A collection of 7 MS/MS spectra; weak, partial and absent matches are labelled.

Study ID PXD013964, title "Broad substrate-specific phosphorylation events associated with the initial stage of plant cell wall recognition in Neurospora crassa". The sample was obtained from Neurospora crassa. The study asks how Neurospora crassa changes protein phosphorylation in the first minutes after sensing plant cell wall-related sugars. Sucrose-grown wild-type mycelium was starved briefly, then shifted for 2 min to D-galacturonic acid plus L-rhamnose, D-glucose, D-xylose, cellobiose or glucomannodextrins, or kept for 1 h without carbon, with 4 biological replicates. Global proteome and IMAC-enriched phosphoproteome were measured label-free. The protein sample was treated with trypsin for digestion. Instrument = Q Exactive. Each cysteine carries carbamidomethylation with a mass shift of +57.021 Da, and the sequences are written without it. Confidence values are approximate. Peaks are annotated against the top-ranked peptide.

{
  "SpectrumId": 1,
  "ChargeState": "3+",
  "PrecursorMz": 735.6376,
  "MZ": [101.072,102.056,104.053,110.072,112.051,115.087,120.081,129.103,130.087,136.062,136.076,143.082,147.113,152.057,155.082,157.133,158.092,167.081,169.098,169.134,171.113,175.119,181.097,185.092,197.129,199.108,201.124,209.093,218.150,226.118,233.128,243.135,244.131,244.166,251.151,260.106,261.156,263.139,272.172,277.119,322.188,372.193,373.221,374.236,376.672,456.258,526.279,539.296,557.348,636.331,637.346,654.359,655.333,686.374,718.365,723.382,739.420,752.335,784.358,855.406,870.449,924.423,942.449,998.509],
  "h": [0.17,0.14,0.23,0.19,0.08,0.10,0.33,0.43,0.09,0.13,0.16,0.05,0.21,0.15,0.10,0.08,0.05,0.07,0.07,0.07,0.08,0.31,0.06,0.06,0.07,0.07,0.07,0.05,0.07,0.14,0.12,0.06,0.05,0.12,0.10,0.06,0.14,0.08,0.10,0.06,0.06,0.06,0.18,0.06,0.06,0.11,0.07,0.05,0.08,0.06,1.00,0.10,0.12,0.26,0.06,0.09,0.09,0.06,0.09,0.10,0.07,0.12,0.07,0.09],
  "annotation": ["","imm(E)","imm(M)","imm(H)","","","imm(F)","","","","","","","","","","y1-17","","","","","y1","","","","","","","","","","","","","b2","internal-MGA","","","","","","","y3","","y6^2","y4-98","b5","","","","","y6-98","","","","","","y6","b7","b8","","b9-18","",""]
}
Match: HLGFAEEASMGAAT[Phospho]PTT[Phospho]PTR (prob. 0.85); alternatively something else (prob. 0.15)
Molecular formula: C87H139N25O36P2S | Measured neutral mass: 2203.891 Da

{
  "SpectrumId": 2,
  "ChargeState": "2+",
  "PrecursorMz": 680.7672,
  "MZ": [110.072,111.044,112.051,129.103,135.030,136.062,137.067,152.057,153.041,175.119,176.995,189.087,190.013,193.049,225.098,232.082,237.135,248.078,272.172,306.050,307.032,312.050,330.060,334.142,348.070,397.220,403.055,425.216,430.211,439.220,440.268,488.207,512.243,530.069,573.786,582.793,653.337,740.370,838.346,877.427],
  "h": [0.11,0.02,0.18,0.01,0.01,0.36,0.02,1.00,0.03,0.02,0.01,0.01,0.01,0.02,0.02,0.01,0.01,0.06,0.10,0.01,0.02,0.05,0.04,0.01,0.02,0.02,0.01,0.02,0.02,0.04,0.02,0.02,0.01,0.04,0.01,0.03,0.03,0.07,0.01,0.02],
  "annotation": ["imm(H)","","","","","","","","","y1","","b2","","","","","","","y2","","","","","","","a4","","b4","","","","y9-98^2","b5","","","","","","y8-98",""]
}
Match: TSVHSS[Phospho]GSVS[Phospho]PR (prob. 0.40); alternatively TSVHSSGS[Phospho]VS[Phospho]PR (prob. 0.25); alternatively TSVHS[Phospho]SGSVS[Phospho]PR (prob. 0.20); alternatively something else (prob. 0.15)
The fragments leave the site open.
Measured neutral mass: 1359.520 Da

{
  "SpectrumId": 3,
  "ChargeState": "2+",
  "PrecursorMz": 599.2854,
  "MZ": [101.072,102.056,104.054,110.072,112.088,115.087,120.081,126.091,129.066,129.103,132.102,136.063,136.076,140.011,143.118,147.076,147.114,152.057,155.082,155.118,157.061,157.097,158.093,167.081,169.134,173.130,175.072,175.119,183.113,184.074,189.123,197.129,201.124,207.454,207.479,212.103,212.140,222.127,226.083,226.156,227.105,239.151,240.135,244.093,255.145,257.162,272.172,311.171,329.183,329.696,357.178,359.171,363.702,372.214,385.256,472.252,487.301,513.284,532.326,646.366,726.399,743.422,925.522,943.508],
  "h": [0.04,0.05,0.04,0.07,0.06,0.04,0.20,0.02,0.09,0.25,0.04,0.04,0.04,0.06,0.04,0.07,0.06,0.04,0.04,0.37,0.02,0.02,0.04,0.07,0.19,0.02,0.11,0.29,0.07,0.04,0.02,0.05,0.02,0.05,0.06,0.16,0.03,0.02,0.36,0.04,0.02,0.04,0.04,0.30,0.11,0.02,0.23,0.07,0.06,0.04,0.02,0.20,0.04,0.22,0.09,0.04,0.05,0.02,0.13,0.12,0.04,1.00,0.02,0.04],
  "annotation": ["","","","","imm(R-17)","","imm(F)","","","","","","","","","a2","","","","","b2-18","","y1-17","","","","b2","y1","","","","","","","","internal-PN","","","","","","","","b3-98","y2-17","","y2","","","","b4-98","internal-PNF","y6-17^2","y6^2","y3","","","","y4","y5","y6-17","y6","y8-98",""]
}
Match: SSS[Phospho]IPNFLPR (prob. 0.90); alternatively SS[Phospho]SIPNFLPR (prob. 0.05)
The fragments leave the site open.
Molecular formula: C50H81N14O18P | Measured neutral mass: 1196.556 Da

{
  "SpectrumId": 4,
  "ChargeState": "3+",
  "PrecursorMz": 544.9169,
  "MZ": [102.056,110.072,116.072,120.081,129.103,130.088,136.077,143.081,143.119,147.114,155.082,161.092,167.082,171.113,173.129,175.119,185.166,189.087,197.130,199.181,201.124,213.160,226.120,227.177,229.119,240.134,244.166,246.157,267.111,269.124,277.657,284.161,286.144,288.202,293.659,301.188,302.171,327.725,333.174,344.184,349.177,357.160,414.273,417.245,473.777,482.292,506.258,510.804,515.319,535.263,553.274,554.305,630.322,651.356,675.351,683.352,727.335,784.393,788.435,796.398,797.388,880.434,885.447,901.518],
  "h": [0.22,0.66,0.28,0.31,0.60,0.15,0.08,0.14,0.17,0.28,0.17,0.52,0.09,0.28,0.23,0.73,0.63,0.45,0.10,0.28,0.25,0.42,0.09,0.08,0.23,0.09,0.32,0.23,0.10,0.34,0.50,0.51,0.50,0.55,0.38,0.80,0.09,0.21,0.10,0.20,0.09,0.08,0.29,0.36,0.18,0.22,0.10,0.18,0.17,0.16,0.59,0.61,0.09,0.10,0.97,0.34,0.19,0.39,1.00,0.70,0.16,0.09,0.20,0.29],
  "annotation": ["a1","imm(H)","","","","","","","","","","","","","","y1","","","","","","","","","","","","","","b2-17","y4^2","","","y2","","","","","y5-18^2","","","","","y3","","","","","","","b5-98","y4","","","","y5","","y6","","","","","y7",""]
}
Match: ERPST[Phospho]PTTEHELR (prob. 0.60); alternatively ERPS[Phospho]TPTTEHELR (prob. 0.40)
The fragments leave the site open.
Measured neutral mass: 1631.729 Da

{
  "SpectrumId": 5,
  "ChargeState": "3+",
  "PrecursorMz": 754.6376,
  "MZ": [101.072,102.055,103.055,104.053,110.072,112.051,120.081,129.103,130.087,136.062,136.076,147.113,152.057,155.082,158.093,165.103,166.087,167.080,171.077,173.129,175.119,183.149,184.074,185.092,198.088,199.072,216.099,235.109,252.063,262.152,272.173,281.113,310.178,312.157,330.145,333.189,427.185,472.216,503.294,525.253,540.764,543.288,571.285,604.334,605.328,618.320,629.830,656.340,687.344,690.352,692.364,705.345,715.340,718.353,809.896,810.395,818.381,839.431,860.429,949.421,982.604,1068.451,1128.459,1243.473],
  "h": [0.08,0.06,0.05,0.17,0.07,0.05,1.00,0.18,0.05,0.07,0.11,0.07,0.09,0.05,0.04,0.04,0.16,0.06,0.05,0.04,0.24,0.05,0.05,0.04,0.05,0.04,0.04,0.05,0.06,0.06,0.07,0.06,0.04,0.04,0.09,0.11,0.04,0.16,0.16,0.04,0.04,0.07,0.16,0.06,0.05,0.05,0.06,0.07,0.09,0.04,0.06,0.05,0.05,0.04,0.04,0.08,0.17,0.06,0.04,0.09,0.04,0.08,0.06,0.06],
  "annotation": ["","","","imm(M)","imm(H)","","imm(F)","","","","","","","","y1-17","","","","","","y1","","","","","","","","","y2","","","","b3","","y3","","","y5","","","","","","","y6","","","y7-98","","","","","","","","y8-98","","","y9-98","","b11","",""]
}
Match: [Acetyl]-ATPMAHSSDAGFMMS[Phospho]DGIASR (prob. 0.99)
Molecular formula: C89H141N26O35PS3 | Measured neutral mass: 2260.891 Da

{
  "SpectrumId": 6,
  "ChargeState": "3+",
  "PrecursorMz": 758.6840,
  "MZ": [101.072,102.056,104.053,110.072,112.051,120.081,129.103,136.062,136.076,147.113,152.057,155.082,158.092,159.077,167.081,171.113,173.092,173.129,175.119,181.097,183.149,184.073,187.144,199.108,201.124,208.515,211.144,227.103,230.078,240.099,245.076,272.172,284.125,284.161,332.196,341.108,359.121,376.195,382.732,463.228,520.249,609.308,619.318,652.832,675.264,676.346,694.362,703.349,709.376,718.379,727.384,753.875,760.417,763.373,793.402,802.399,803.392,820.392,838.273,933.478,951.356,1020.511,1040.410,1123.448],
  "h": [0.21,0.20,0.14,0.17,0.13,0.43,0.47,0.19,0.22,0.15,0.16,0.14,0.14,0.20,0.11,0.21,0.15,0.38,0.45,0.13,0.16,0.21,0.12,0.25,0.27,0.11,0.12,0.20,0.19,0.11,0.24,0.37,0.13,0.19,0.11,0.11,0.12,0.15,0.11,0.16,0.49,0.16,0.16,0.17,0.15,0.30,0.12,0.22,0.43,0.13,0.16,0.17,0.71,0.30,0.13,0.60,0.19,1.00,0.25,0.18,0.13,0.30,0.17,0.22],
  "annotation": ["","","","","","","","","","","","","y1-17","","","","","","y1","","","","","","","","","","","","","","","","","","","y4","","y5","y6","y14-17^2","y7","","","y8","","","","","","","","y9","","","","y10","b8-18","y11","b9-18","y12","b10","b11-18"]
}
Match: DRSDS[Phospho]GASLATLSLGSGVGSGSGR (prob. 0.40); alternatively DRS[Phospho]DSGASLATLSLGSGVGSGSGR (prob. 0.40); alternatively DRSDSGAS[Phospho]LATLSLGSGVGSGSGR (prob. 0.05)
The fragments leave the site open.
Measured neutral mass: 2273.030 Da

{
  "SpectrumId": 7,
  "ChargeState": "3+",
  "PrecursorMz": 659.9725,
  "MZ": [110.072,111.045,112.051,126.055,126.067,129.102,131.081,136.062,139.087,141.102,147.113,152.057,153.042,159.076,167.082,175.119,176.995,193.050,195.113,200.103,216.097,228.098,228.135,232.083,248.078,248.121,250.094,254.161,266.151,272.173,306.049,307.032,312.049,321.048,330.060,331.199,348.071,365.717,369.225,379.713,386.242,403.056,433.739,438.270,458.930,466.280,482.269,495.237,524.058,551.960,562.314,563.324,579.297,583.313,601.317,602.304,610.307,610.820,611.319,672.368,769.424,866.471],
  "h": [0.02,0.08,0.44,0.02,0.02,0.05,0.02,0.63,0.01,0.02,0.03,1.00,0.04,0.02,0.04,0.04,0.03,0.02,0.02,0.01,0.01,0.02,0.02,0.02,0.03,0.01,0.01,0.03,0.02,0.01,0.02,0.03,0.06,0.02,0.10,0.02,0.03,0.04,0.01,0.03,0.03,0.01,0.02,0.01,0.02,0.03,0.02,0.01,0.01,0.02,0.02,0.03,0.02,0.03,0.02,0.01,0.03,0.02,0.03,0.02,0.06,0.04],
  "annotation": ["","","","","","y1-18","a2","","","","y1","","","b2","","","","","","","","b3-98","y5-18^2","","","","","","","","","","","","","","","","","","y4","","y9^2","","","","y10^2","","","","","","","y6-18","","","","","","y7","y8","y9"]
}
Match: SAS[Phospho]PVKTPS[Phospho]PPPAQSPAAK (prob. 0.55); alternatively SAS[Phospho]PVKT[Phospho]PSPPPAQSPAAK (prob. 0.20); alternatively SASPVKT[Phospho]PS[Phospho]PPPAQSPAAK (prob. 0.10); alternatively something else (prob. 0.15)
The fragments leave the site open.
Measured neutral mass: 1976.896 Da